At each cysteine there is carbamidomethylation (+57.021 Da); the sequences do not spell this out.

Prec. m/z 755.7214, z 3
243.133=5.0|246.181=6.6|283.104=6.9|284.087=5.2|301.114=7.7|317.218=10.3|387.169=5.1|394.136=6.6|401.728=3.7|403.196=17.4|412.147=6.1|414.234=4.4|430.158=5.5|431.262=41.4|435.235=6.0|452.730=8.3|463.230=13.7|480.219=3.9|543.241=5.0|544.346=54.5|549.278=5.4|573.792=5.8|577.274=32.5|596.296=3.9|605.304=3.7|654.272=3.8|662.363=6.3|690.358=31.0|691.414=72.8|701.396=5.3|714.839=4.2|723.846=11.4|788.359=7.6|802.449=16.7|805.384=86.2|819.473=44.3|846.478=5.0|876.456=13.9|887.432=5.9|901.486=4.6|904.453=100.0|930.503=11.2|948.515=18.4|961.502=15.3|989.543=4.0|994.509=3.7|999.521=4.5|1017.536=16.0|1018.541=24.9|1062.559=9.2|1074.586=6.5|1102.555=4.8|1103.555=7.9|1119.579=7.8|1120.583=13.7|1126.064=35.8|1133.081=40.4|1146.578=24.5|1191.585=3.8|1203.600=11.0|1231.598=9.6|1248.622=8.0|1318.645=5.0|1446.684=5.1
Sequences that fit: not identified
Neutral mass: 2264.142 Da

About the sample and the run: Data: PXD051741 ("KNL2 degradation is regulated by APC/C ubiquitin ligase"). Biological source: Arabidopsis thaliana. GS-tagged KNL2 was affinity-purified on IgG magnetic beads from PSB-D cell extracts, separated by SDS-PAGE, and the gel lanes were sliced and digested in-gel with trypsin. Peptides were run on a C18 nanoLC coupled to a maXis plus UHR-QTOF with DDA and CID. The protease used was trypsin. The mass spectrometer was maXis.